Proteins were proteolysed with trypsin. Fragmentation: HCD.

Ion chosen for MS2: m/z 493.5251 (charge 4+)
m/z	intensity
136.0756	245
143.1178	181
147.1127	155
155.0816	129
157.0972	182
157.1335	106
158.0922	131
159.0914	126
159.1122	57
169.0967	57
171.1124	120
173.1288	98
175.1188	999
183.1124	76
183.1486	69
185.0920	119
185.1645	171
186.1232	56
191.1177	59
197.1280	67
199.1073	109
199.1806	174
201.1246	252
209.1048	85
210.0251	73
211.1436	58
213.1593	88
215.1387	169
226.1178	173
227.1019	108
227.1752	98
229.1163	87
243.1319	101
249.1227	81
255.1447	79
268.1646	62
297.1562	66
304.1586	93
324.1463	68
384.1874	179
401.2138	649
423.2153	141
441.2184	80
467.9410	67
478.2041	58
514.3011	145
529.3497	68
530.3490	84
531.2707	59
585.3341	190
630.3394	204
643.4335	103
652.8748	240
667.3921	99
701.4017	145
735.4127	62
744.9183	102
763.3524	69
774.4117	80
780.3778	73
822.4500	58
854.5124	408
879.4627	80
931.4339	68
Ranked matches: {"SPQAVSPGLVRPDLLHER": 0.99}
Formula: C86H143N27O26 | Calculated mass: 1970.0698 Da | Matched intensity: 30% | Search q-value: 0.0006 | Precursor neutral mass: 1970.071 Da | Termini: one end was not made by the enzyme
Peak labels: y1 at 175.1188 | y2 at 304.1586 | y3 at 441.2184 | y5 at 667.3921 | y7 at 879.4627 | y11^2 at 652.8748 | y12^2 at 701.4017 | y12^3 at 467.9410 | y13^2 at 744.9183 | b2 at 185.0920 | b4 at 384.1874 | y1-17 at 158.0922 | a2 at 157.0972 | int(PGL) at 268.1646 | int(PQA) at 297.1562